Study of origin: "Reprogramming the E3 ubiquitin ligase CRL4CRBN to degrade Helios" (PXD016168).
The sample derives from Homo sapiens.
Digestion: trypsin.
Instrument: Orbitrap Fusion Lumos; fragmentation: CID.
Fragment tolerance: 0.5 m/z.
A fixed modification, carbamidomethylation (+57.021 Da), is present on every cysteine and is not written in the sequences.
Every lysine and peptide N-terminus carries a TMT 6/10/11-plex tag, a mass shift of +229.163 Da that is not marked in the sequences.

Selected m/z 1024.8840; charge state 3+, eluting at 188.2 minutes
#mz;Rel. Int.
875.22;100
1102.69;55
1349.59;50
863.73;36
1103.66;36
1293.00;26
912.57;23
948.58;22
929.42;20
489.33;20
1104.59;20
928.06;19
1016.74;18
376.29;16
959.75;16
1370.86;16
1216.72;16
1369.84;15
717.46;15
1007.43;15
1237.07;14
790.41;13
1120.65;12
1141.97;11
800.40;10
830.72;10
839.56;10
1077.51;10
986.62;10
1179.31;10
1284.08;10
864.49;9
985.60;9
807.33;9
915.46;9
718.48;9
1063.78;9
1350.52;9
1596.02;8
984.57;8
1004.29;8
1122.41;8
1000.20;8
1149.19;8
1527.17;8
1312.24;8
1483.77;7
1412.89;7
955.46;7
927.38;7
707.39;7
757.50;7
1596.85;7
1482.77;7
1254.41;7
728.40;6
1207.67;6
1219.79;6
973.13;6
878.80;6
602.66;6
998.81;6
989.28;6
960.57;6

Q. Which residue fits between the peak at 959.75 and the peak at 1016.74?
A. The difference is 56.99, which corresponds to glycine (G), residue mass 57.02.

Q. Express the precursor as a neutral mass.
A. 3071.630 Da = 3 × (m/z − 1.00728).

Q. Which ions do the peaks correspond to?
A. {"376.29": "y1", "489.33": "y2", "717.46": "y4", "959.75": "y6", "1016.74": "y7", "1103.66": "y8", "1216.72": "y9", "1102.69": "b7", "1412.89": "b10", "863.73": "b13 2+", "929.42": "b14 2+", "985.60": "b15 2+", "1293.00": "b21 2+", "1349.59": "b22 2+", "830.72": "y5 or y13 2+", "718.48": "y4 isotope", "960.57": "y6 isotope", "1104.59": "y8 isotope"}

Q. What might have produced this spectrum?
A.
- QCENDIIPNVLEAMISGELDILK 99%

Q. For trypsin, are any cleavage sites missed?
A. Zero missed sites.

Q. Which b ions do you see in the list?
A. b7, b10, b13, b14, b15, b21 and b22.